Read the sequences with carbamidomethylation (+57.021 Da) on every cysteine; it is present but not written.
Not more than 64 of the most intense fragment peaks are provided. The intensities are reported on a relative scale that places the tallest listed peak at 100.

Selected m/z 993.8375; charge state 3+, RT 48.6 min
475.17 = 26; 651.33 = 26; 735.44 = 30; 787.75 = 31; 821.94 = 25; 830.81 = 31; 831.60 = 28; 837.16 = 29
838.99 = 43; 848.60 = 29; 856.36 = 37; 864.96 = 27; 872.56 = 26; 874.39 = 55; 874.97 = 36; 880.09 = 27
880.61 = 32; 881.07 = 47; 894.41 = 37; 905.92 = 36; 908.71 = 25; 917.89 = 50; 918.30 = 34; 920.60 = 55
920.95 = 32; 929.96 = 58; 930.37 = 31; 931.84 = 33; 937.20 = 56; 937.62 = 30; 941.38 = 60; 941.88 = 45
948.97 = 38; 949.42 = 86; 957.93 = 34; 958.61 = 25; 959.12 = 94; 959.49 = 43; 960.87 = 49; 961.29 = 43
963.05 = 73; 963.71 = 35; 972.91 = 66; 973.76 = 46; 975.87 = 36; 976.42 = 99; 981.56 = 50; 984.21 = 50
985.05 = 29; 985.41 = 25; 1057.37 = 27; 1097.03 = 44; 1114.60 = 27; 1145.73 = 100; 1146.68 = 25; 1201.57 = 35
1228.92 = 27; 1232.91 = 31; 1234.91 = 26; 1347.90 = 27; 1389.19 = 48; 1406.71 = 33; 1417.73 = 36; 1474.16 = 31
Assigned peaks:
* 475.17 = y10 2+
* 651.33 = b12 2+
* 735.44 = y8
* 787.75 = b16 2+
* 821.94 = b17-H2O 2+
* 830.81 = b17 2+
* 848.60 = y9
* 874.39 = b18 2+
* 917.89 = b19 2+
* 931.84 = y21 2+
* 949.42 = y10
* 981.56 = y22 2+
* 1145.73 = y12
* 1146.68 = y12 M+1
* 1232.91 = y13
* 1406.71 = y15
Best hit: KKDEEDTTAVAIGGSASSSPVTLNGGGFVGK (90%)
PTMs: none
Molecular formula: C126H207N35O48
Mass error: +2.5 ppm
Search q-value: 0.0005

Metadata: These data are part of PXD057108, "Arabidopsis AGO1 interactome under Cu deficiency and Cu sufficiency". Organism of origin: Arabidopsis thaliana. The study searches for proteins interacting with ARGONAUTE 1 (AGO1) in Arabidopsis seedlings grown under copper deficiency or copper sufficiency. Twin-Strep-tagged AGO1 complexes from independent transgenic lines were affinity purified and identified by tandem MS, with a TST-GFP line as a control for nonspecific binding. Experimental condition: strain: Col-0; material: seedlings; time: 12 days growth; extract: Strep-Tactin affinity purification of TST-AGO1 complexes. Enzyme used for proteolysis: trypsin. For these measurements the instrument was Orbitrap Fusion and fragmentation was done by CID. MS2 resolution: low (0.5 m/z tolerance).